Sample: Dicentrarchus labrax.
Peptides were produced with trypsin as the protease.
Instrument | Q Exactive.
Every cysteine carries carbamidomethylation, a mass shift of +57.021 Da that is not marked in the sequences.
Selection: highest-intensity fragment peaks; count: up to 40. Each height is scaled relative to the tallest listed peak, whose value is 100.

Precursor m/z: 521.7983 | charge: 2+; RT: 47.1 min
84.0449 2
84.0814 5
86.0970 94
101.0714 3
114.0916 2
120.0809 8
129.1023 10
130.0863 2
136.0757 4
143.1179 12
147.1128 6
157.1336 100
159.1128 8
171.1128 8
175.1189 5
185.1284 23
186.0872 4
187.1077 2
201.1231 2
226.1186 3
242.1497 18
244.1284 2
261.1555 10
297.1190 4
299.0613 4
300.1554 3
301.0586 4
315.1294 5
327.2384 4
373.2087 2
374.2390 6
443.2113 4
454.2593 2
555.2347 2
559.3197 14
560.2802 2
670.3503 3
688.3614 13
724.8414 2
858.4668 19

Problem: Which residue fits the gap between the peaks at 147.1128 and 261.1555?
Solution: The gap amounts to 114.0427; the matching residue is asparagine (N) at residue mass 114.0429.

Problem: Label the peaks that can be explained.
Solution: 84.0449 E-18 immonium; 84.0814 K-17 immonium; 86.0970 L/I immonium; 101.0714 Q immonium; 129.1023 y1-18; 130.0863 y1-17; 143.1179 IG-28 internal; 147.1128 y1; 157.1336 a2; 171.1128 IG internal; 185.1284 b2; 186.0872 GQ internal; 242.1497 b3; 244.1284 y2-17; 261.1555 y2; 297.1190 EGQ-18 internal; 300.1554 GLE internal; 315.1294 EGQ internal; 374.2390 y3; 559.3197 y5; 670.3503 y6-18; 688.3614 y6; 858.4668 y8

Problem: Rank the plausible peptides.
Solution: AIGLEGQLNK
Chance of being right: 99%

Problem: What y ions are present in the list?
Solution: y1, y2, y3, y5, y6 and y8.

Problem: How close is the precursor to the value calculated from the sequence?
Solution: +0.2 ppm, based on a calculated m/z of 521.7982.

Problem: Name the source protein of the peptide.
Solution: Lamin B2 (lmnb2, A0A8C4HKN0), residues 157 to 166.